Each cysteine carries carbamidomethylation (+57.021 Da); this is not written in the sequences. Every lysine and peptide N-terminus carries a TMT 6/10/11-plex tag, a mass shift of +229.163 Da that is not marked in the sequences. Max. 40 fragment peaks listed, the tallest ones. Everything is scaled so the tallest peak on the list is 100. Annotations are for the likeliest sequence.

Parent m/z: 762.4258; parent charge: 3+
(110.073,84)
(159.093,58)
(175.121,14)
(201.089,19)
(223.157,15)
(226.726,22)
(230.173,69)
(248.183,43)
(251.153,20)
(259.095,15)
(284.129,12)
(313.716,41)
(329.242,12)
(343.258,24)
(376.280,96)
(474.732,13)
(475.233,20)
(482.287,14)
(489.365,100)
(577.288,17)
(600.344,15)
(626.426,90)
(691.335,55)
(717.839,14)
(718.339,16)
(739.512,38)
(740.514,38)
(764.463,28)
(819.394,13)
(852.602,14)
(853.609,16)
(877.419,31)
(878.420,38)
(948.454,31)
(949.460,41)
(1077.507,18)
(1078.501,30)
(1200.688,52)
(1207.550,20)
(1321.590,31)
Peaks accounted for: y2 (489.365) | y1 (376.280) | y3 (626.426) | immonium H (110.073) | tag ion (230.173) | immonium W (159.093) | b4 (691.335) | y3++ (313.716) | y4 (739.512) | b5 (877.419) | b6 (948.454) | internal IH (251.153) | internal AE (201.089) | b7 (1077.507) | b3 (577.288) | internal EE (259.095) | internal IH-CO (223.157) | y5 (852.602)
Assignment: SMENWAEENLLIHLK (prob. 0.99)
Mods: only the fixed ones; Calculated mass: 2284.2291 Da; Mass error: +11.6 ppm; Explained intensity: 61%; Bond coverage: 10 of 14; Residues whose order the peaks leave open: S1-E3, E8-L10

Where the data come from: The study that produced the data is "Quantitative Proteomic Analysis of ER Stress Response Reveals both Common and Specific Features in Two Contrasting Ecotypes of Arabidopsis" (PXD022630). Sample species: Arabidopsis thaliana. The study compares the proteome response to endoplasmic reticulum stress, induced by tunicamycin, in seedlings of two Arabidopsis ecotypes (Col and Ler) differing in stress sensitivity, with a bzip28 bzip60 double mutant in the Col background as a further control. Untreated and treated seedlings were analysed in three biological replicates using TMT isobaric labelling, so each run holds a mix of conditions. Recorded for this sample: material: whole seedlings. Cleavage enzyme: trypsin. Which instrument and fragmentation? Q Exactive and HCD.